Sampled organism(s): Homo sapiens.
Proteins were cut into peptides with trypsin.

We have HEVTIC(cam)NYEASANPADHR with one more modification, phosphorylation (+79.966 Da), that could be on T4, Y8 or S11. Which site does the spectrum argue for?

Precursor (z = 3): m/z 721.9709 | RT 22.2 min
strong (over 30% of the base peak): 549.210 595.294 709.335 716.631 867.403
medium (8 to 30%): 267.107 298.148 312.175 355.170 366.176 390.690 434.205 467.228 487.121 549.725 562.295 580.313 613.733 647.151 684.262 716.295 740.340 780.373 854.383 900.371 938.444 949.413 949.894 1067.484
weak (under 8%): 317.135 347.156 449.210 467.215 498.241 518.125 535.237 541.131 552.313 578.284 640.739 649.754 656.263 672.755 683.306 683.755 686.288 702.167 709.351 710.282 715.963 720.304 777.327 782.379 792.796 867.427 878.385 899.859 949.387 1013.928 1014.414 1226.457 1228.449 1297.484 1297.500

Modification site Y8, peptide HEVTIC(cam)NY(ph)EASANPADHR. y8 2+ at 434.205, b8 2+ at 549.210 and y8 at 867.403: consistent with Y8, not with S11. Agreement with b5 at 580.313, b6 at 740.340 and b7 at 854.383 is found for Y8 but not for T4.

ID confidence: 0.99
Fragment matches:
312.175 y2 +HR
498.241 y4 +AD
595.294 y5 +P
298.148 y5 2+
709.335 y6 +N
355.170 y6 2+
780.373 y7 +A
390.690 y7 2+
867.403 y8 +S
434.205 y8 2+
938.444 y9 +A
1067.484 y10 +E
792.796 y13 2+ +C(cam)NY(ph)
899.859 y15 2+ +TI
949.387 y16 2+ +V
1013.928 y17 2+ +E
267.107 b2 +HE
366.176 b3 +V
467.228 b4 +T
580.313 b5 +I
740.340 b6 +C(cam)
854.383 b7 +N
549.210 b8 2+ +Y(ph)
1226.457 b9 +E
613.733 b9 2+
1297.484 b10 +A
449.210 b4-H2O
562.295 b5-H2O
640.739 b10-NH3 2+
683.755 b11-H2O 2+
684.262 b11-NH3 2+
552.313 a5
715.963 p-H2O 3+
716.295 p-NH3 3+
487.121 int(NY(ph)E)
647.151 int(C(cam)NY(ph)E)
716.631 p-NH3 3+ isotope
949.894 y16 2+ isotope